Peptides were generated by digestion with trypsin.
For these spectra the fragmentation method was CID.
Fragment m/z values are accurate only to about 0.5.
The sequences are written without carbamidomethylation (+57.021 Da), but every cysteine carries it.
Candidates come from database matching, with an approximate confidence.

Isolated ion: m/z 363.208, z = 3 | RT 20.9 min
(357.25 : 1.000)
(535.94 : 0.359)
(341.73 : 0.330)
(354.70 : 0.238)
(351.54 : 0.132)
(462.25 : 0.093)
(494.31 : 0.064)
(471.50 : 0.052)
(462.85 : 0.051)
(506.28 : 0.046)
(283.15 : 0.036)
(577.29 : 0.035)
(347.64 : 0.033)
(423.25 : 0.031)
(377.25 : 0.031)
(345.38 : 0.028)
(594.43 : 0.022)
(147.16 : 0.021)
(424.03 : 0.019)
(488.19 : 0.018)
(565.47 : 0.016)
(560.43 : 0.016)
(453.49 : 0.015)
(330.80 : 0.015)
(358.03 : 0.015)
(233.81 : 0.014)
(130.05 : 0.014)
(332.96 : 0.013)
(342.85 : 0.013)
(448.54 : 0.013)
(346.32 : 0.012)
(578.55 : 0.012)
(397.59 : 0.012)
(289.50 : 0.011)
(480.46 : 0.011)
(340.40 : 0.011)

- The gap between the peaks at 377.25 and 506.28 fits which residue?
  With a residue mass of 129.04, glutamate (E) matches the gap of 129.03.

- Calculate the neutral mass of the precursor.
  Take the m/z, subtract 1.00728, multiply what remains by 3, and you get 1086.602 Da.

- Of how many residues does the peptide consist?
  9 amino acid residues.

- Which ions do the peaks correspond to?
  147.16 [y1+]; 357.25 [precursor-H2O+++]; 377.25 [y3+]; 462.25 [b8-H2O++]; 494.31 [b4-NH3+]; 506.28 [y4+]; 577.29 [y5+]

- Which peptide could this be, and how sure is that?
  - QLRIAETEK (99%)

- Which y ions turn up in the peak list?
  y1, y3, y4 and y5.

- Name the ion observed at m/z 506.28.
  The signal at m/z 506.28 is annotated y4+: the last 4 residues (ETEK), charge 1+.

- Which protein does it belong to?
  2,3-bisphosphoglycerate-independent phosphoglycerate mutase (gpmI, P39773), residues 328 to 336.